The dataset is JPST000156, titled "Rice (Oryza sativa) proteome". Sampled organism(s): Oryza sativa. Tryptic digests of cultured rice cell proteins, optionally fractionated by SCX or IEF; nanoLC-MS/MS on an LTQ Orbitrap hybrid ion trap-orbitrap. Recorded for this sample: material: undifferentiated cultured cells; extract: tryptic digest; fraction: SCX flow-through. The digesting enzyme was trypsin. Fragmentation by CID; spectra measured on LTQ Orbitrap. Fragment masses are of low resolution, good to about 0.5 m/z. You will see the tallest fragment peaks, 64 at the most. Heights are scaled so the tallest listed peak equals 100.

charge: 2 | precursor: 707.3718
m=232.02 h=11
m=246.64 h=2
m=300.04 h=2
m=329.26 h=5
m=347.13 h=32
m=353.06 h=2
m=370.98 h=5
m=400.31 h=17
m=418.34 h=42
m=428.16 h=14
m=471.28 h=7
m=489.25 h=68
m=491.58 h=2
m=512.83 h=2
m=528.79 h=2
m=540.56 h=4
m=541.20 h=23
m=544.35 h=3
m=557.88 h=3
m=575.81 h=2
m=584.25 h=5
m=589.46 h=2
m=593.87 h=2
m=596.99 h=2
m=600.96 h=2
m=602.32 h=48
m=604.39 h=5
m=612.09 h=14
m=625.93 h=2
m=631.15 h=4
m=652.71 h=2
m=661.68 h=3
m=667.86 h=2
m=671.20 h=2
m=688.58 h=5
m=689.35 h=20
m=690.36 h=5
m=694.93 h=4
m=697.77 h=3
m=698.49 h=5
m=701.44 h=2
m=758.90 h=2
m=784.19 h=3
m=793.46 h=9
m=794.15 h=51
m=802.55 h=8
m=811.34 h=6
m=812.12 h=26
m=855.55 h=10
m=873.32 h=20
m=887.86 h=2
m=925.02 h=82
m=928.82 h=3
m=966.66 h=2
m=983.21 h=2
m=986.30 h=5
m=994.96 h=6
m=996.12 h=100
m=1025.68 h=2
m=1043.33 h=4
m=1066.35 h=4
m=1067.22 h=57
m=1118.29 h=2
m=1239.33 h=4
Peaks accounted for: 232.02 -> y2 +GR | 347.13 -> y3 +D | 418.34 -> y4 +A | 489.25 -> y5 +A | 602.32 -> y6 +L | 802.55 -> y8 +TV | 873.32 -> y9 +A | 557.88 -> y12(2+) +AGI | 300.04 -> b3 +[+42.0106]-ADA | 370.98 -> b4 +A | 428.16 -> b5 +G | 541.20 -> b6 +I | 612.09 -> b7 +A | 812.12 -> b9 +TV | 1067.22 -> b12 +LAA | 471.28 -> y5-18 | 855.55 -> y9-18 | 353.06 -> b4-18 | 400.31 -> a5 or y4-18
Proposed peptide: [+42.0106]-ADAAGIATVLAADGR (confidence 99%)
PTMs: acetylation on the N-terminus
Molecular formula: C59H100N18O22
Mass error: +2.2 ppm
Intensity explained: 51%
Backbone bonds with an ion: 10 of 14
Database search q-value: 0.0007
From protein: Probable nucleoredoxin 1-1 (Os03g0405500, Q7Y0E8)
Precursor neutral mass: 1412.729 Da